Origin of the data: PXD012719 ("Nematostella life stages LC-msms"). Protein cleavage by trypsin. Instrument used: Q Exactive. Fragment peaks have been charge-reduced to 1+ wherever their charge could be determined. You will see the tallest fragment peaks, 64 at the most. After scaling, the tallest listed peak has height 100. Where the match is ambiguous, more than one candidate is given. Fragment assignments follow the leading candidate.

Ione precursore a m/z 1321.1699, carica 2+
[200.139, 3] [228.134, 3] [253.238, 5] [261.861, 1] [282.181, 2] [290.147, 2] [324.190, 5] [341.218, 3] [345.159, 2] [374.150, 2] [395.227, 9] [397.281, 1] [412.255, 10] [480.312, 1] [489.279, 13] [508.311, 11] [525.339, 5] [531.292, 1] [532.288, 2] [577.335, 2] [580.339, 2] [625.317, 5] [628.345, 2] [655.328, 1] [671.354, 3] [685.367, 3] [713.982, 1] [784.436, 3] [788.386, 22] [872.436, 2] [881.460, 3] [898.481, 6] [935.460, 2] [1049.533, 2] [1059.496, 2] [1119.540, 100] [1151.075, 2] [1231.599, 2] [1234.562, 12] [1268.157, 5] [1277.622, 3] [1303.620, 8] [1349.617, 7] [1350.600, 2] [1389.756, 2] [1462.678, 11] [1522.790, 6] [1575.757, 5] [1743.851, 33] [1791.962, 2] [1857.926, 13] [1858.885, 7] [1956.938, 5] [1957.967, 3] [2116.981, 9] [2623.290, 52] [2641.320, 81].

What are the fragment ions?
m/z 290.147: y2 +DR
m/z 489.279: y4 +AK
m/z 788.386: y7 +PSD
m/z 935.460: y8 +F
m/z 1119.540: y10 +PS
m/z 1234.562: y11 +D
m/z 1349.617: y12 +D
m/z 1462.678: y13 +L
m/z 1575.757: y14 +L
m/z 1743.851: y16 +PA
m/z 872.436: y16^2
m/z 1857.926: y17 +N
m/z 1956.938: y18 +V
m/z 2116.981: y19 +C(cam)
m/z 1151.075: y21^2 +AL
m/z 228.134: b2 +QV
m/z 341.218: b3 +L
m/z 412.255: b4 +A
m/z 525.339: b5 +L
m/z 685.367: b6 +C(cam)
m/z 784.436: b7 +V
m/z 898.481: b8 +N
m/z 1522.790: b14
m/z 324.190: b3-NH3
m/z 395.227: b4-NH3
m/z 508.311: b5-NH3
m/z 881.460: b8-NH3
m/z 1049.533: b10-NH3
m/z 1389.756: b13-H2O
m/z 200.139: a2
m/z 2641.320: prec
m/z 282.181: internal PAL
m/z 345.159: internal ALC(cam)
m/z 374.150: internal C(cam)VN
m/z 397.281: internal VLAL
m/z 625.317: internal PALLDD

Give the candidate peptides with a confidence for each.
{"QVLALC(cam)VNPALLDDPSFPSDAKDR": 0.99}

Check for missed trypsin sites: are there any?
1 skipped, after K22.

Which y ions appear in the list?
y2, y4, y7, y8, y10, y11, y12, y13, y14, y16, y17, y18, y19 and y21.

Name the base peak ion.
The signal at m/z 1119.540 corresponds to y10, namely the last 10 residues (PSFPSDAKDR), charge 1+.

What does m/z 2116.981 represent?
m/z 2116.981 corresponds to y19, i.e. the last 19 residues (CVNPALLDDPSFPSDAKDR), charge 1+.